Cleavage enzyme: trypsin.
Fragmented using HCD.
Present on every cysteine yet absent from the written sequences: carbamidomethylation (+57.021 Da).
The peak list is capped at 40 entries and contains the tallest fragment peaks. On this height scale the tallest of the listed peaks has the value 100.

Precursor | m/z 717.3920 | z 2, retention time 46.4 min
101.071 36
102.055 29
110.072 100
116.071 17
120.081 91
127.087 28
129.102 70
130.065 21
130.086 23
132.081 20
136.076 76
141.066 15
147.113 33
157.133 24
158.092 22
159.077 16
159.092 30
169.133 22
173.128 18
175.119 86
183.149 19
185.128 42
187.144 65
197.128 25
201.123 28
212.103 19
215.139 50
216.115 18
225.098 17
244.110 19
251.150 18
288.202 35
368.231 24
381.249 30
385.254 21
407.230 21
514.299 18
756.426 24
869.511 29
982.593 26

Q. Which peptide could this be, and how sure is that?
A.
#1 (carb)-PSSHLLLEEPIR (prob. 85%)

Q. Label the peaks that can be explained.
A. 175.119 y1; 288.202 y2; 385.254 y3; 514.299 y4; 756.426 y6; 869.511 y7; 982.593 y8; 141.066 b1; 158.092 y1-17; 368.231 y3-17; 102.055 immonium E; 110.072 immonium H